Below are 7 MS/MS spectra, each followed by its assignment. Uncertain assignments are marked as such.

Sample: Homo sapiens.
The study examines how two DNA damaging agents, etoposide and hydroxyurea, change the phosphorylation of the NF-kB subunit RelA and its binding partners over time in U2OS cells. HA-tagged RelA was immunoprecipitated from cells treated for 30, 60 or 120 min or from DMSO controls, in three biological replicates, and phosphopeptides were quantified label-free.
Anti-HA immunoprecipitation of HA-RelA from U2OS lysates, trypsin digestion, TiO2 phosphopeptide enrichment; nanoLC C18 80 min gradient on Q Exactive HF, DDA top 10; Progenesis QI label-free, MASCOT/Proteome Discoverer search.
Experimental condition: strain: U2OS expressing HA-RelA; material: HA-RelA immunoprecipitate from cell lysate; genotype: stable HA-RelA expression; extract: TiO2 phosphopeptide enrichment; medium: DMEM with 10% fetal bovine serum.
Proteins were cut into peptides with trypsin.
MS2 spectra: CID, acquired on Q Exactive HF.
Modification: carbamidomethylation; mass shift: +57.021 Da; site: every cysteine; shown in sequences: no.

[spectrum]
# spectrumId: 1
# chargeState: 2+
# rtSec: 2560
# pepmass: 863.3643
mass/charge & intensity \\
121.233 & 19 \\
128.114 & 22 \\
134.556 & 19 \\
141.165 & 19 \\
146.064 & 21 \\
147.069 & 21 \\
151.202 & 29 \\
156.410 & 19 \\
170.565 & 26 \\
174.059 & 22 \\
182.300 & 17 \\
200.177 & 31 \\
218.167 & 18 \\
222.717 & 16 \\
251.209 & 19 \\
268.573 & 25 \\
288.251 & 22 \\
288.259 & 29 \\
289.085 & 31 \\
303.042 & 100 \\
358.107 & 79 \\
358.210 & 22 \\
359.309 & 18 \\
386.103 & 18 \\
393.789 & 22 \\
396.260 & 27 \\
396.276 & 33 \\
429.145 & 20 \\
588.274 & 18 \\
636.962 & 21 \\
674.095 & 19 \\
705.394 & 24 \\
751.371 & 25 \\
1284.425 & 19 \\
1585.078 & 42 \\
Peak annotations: 358.107 b(3)-H2O, 289.085 b(2), 358.210 y(3), 174.059 b(1), 146.064 a(1), 429.145 b(4)-H2O
Potential peptides:
1. (+42.01)-MDSAGQDINLNS(+79.97)PNK, tentative, 55%
2. (+42.01)-MDS(+79.97)AGQDINLNSPNK, doubtful, 5%

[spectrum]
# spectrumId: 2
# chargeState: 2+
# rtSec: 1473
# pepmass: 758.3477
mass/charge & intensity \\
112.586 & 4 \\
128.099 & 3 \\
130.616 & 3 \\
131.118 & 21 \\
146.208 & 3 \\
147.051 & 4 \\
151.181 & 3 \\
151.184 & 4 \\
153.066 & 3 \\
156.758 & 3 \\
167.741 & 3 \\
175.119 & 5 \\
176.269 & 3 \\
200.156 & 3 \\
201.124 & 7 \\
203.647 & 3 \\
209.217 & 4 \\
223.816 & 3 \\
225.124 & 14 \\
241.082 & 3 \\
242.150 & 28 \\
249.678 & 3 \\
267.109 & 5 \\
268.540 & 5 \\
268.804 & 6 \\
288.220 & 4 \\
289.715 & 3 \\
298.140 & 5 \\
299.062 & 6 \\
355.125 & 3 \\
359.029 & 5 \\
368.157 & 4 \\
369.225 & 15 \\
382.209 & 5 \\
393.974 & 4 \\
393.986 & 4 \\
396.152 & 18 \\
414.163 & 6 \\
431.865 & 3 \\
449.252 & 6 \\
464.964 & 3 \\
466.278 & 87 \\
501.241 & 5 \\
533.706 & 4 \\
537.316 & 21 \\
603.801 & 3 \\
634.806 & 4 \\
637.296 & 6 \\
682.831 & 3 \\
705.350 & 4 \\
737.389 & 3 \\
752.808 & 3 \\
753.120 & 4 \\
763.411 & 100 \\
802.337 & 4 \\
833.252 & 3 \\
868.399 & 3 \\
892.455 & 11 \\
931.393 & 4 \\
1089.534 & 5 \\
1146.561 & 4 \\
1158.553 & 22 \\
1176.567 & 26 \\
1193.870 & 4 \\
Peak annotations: 763.411 y(7), 466.278 y(4), 242.150 b(2), 1176.567 y(11)-H3PO4, 537.316 y(5), 369.225 y(3), 225.124 b(2)-NH3, 892.455 y(8), 449.252 y(4)-NH3, 382.209 y(7)++, 175.119 y(1), 1089.534 y(10)-H3PO4, 298.140 int PEA
Potential peptides:
1. LQSS(+79.97)QEPEAPPPR, fairly confident, 85%
2. LQS(+79.97)SQEPEAPPPR, doubtful, 15%

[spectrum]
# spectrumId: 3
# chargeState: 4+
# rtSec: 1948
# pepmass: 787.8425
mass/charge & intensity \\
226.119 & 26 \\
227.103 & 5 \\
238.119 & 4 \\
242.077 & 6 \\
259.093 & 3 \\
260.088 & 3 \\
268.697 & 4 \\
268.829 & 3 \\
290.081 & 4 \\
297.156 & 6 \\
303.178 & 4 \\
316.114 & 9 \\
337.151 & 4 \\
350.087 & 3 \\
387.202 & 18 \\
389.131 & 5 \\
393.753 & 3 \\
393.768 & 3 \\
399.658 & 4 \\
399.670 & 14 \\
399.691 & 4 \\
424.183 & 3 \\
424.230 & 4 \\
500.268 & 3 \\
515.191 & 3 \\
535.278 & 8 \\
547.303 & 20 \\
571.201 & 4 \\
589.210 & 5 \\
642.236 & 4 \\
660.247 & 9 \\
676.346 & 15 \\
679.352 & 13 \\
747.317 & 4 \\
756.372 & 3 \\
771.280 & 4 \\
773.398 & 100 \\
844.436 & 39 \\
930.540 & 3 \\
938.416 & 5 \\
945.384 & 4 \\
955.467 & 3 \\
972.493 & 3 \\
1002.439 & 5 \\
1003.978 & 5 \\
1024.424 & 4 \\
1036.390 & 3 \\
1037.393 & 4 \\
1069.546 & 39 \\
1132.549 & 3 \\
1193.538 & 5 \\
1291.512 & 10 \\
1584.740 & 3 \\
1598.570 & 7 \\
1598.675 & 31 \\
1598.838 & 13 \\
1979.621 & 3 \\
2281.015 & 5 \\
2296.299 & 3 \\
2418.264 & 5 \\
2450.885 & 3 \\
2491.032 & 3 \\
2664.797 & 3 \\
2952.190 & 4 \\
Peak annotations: 773.398 y(6), 1069.546 y(9), 844.436 y(7), 226.119 int PQ, 547.303 y(4), 387.202 y(6)++, 676.346 y(5), 660.247 b(7), 316.114 int GEE, 535.278 y(9)++, 242.077 b(3)-H2O, 297.156 int PQA, 1003.978 y(17)-H3PO4++, 389.131 b(4), 589.210 b(6), 227.103 int EP, 642.236 b(7)-H2O, 571.201 b(6)-H2O, 771.280 b(8)-H2O, 290.081 int CE, 303.178 y(2), 747.317 int PSRT(+79.97)PQ, 515.191 int PQCE, 756.372 y(6)-NH3, 972.493 y(8), 260.088 b(3), 259.093 int EE, 955.467 y(8)-NH3
Potential peptides:
1. DSGEEAAEPSAPSRT(+79.97)PQCEPQAPEMLQR, tentative, 50%
2. DSGEEAAEPSAPS(+79.97)RTPQCEPQAPEMLQR, doubtful, 30%
3. DSGEEAAEPS(+79.97)APSRTPQCEPQAPEMLQR, doubtful, 10%

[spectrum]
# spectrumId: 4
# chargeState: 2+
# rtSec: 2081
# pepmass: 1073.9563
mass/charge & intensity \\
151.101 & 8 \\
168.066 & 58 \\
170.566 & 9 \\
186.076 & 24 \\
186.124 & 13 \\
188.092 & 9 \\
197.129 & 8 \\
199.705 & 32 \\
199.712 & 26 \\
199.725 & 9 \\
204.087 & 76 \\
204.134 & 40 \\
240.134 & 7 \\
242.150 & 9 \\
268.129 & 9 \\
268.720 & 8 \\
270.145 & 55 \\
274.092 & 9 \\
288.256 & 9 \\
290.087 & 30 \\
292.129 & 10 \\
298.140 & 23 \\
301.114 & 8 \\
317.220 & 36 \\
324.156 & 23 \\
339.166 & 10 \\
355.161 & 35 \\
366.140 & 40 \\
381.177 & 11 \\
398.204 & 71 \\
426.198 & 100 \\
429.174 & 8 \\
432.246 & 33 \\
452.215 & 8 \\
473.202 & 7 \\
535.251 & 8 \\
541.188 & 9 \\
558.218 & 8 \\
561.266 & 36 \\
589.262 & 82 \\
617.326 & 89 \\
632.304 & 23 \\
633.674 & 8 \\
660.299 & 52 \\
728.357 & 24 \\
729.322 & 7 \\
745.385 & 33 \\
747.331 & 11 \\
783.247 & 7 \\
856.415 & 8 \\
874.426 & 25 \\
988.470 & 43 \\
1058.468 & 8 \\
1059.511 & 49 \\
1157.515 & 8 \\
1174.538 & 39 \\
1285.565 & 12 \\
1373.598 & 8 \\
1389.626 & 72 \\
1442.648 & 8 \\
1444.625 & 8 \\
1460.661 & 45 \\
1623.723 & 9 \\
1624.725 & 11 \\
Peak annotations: 426.198 b(5)-H3PO4, 617.326 y(6), 589.262 b(6)-H3PO4, 1389.626 y(13), 660.299 b(7)-H3PO4, 1059.511 y(10), 1460.661 y(14), 988.470 y(9), 204.134 y(2), 1174.538 y(11), 317.220 y(3), 355.161 b(4)-H3PO4, 432.246 y(4), 745.385 y(7), 874.426 y(8), 728.357 y(7)-NH3, 298.140 b(3)-H3PO4, 186.124 y(2)-H2O, 1285.565 y(12)-NH3, 1624.725 y(15) 13C, 747.331 b(8)-H3PO4, 292.129 int GAY, 242.150 int LGA, 1623.723 y(15), 301.114 int DAN, 856.415 y(8)-H2O, 1157.515 y(11)-NH3, 429.174 int QDAN, 1442.648 y(14)-H2O
Potential peptides:
1. DS(+79.97)LGAYASQDANEQGQDLGK, confident, 99%

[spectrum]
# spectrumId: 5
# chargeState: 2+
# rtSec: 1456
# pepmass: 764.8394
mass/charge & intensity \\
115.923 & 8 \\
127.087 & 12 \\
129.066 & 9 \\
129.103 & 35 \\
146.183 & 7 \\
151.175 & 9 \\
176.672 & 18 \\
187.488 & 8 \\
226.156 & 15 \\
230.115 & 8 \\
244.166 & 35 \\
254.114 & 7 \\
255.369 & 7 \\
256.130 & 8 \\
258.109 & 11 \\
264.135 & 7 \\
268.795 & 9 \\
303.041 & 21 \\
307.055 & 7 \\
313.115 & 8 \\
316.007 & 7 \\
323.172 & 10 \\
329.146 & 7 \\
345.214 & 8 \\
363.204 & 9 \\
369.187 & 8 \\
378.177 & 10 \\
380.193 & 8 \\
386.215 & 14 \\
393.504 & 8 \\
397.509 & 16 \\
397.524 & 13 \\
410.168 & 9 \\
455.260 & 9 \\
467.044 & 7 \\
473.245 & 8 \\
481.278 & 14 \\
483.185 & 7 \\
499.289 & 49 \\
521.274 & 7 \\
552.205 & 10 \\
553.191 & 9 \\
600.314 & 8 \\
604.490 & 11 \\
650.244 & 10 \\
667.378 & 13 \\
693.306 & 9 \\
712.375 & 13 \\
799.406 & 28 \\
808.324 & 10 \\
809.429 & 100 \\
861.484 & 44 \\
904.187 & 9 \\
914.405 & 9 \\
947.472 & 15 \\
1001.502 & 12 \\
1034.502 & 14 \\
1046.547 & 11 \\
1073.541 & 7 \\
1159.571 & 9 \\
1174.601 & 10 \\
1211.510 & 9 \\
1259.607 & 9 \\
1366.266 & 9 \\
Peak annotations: 499.289 y(5), 861.484 y(9), 244.166 y(2), 129.103 y(1)-H2O, 226.156 y(2)-H2O, 481.278 y(5)-H2O, 667.378 y(7), 258.109 b(2), 323.172 int PAPG, 363.204 int PPPA, 256.130 int PGT, 230.115 a(2), 345.214 y(3), 483.185 b(5)-H2O, 329.146 b(3), 521.274 int PPAPGT
Potential peptides:
1. QEAGDS(+79.97)PPPAPGTPK, confident, 99%

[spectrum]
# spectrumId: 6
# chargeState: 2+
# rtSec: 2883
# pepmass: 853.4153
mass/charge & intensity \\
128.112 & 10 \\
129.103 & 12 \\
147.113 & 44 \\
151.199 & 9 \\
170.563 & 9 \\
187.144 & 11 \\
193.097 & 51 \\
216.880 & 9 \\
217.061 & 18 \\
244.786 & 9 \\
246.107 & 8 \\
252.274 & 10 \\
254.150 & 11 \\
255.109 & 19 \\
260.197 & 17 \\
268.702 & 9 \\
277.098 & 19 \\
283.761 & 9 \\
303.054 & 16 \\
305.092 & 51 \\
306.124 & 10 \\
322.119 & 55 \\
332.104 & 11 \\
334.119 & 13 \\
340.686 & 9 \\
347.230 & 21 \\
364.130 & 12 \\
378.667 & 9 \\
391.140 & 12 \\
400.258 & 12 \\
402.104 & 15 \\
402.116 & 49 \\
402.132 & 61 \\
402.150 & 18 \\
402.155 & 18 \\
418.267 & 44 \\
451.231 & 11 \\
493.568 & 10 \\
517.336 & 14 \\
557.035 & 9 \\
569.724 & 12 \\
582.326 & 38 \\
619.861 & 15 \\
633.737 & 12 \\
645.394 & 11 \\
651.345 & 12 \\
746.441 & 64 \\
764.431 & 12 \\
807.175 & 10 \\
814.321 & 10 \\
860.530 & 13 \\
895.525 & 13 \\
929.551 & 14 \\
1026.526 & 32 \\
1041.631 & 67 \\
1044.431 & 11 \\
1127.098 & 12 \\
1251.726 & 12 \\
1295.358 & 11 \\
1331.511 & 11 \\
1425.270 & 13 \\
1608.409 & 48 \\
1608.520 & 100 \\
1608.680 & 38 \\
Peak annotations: 1041.631 y(10)-H3PO4, 746.441 y(7), 418.267 y(4), 147.113 y(1), 582.326 b(6)-H3PO4, 1026.526 y(9), 347.230 y(3), 277.098 b(2)-H2O, 260.197 y(2), 517.336 y(5), 334.119 b(3)-H2O, 400.258 y(4)-H2O, 129.103 y(1)-H2O, 645.394 y(6), 254.150 b(3)-H3PO4
Potential peptides:
1. LT(+79.97)GSQLS(+79.97)ITQVASIK, leaning, 80%
2. LTGS(+79.97)QLS(+79.97)ITQVASIK, doubtful, 20%

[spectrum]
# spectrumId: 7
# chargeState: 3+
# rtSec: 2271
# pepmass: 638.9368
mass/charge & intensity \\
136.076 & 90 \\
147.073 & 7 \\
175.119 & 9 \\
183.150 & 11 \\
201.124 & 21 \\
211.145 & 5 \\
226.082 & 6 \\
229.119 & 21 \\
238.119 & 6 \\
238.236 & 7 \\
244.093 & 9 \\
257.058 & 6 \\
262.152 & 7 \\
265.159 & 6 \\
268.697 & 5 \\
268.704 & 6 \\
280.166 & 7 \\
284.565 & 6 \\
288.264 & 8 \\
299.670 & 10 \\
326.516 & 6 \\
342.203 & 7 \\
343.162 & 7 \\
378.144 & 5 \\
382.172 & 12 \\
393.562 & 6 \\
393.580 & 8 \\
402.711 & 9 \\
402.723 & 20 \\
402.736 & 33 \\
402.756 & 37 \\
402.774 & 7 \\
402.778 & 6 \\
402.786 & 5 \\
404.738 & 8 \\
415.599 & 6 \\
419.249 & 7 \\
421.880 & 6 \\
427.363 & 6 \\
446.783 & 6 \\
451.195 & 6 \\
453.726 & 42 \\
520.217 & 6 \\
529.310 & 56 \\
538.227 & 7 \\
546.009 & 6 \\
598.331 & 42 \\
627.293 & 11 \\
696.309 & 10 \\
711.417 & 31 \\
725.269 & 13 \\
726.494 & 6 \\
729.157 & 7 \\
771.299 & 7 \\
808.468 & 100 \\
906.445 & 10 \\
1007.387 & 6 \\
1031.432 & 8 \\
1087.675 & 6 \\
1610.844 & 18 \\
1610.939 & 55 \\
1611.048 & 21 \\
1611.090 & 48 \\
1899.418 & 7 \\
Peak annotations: 808.468 y(8)-H3PO4, 136.076 Imm-Y, 529.310 y(5), 453.726 y(8)++, 598.331 y(6)-H3PO4, 711.417 y(7)-H3PO4, 183.150 int PI-CO, 906.445 y(8), 696.309 y(6), 299.670 y(6)-H3PO4++, 175.119 y(1), 244.093 b(3)-H3PO4, 404.738 y(8)-H3PO4++, 343.162 b(4)-H3PO4, 262.152 y(2), 265.159 y(5)++, 211.145 int PI, 378.144 int PIS(+79.97)
Potential peptides:
1. S(+79.97)SSVGSSSSYPIS(+79.97)PAVSR, doubtful, 15%
2. SSSVGSS(+79.97)SSYPIS(+79.97)PAVSR, doubtful, 15%
3. SSSVGSSS(+79.97)SYPIS(+79.97)PAVSR, doubtful, 15%
4. SSSVGS(+79.97)SSSYPIS(+79.97)PAVSR, doubtful, 10%